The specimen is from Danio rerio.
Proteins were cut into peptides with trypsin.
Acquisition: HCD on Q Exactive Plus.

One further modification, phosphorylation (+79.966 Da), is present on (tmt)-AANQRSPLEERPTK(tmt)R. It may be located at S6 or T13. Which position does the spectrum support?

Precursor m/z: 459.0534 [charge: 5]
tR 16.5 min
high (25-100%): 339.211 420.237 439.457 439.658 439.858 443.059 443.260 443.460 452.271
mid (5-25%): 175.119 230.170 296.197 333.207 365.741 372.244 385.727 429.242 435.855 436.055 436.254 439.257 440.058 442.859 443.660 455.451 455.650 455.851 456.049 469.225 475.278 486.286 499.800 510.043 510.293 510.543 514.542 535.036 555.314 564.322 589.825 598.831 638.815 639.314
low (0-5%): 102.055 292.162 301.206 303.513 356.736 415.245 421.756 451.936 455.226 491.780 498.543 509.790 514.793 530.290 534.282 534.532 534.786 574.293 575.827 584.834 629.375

The modification is on S6: (tmt)-AANQRS(ph)PLEERPTK(tmt)R. With the modification on S6 there is a fit to y6(3+) at 339.211, y4(2+) at 365.741 and y9(3+) at 452.271; with it on T13 there is not.

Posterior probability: 98%
Assignments:
102.055,Imm-E
175.119,y1
230.170,intact tag
296.197,y5(3+)
301.206,b1
339.211,y6(3+)
356.736,y4-18(2+)
365.741,y4(2+)
372.244,b2
385.727,b5(2+)
420.237,b6-98(2+)
439.457,prec-98(5+)
439.658,prec-98(5+) M+1
439.858,prec-98(5+) M+2
440.058,prec-98(5+) M+3
452.271,y9(3+)
455.451,prec-18(5+)
455.650,prec-17(5+)
455.851,prec-17(5+) M+1
456.049,prec-17(5+) M+2
469.225,b6(2+)
486.286,b3
499.800,y6-17(2+)
564.322,y7-17(2+)
574.293,b8(2+)
589.825,b9-98(2+)
629.375,y8(2+)
638.815,b9(2+)
639.314,b9(2+) M+1